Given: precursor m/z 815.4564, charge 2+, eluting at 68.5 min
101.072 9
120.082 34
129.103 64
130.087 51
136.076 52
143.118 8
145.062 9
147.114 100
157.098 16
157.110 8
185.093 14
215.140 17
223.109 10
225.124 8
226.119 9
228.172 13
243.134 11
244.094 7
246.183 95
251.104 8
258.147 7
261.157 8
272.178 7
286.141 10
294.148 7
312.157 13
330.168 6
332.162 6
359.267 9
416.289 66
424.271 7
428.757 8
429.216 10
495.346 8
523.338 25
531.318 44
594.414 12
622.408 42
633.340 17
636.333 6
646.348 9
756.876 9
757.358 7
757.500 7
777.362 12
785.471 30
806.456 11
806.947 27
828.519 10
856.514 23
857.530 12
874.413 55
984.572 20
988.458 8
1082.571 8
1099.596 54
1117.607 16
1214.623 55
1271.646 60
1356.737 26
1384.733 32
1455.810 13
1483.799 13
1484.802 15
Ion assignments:
ion	m/z
y1	147.114
y2	246.183
y3	359.267
y4	416.289
y5	531.318
y6	646.348
b4	424.271
b5	523.338
b6	622.408
b7	785.471
b8	856.514
b8²⁺	428.757
b9	984.572
b10	1099.596
b11	1214.623
b12	1271.646
b13	1384.733
b14	1483.799
y1-H2O	129.103
y1-NH3	130.087
y2-H2O	228.172
b10-NH3	1082.571
a5	495.346
a6	594.414
a8	828.519
a13	1356.737
a14	1455.810
parent-H2O²⁺	806.456
parent-NH3²⁺	806.947
internal QD	244.094
internal N(+0.98)GI	286.141
Q immonium	101.072
Y immonium	136.076
b14 iso1	1484.802
Possible peptides:
1. RGPLVVYAQDN(+0.98)GIVK (high)
Formula: C73H120N20O22; Calculated monoisotopic mass: 1628.8886 Da; Error: +5.9 ppm; Intensity explained: 74%; From protein: Large ribosomal subunit protein uL4 (RPL4B, A0A1D8PFV1); Order taken from the database: R1-L4

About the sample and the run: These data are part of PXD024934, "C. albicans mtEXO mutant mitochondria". The material is from Candida albicans. Sample details: material: isolated mitochondria; extract: FASP trypsin digest. Protease used: trypsin. MS/MS on LTQ Orbitrap Elite, fragmentation by HCD.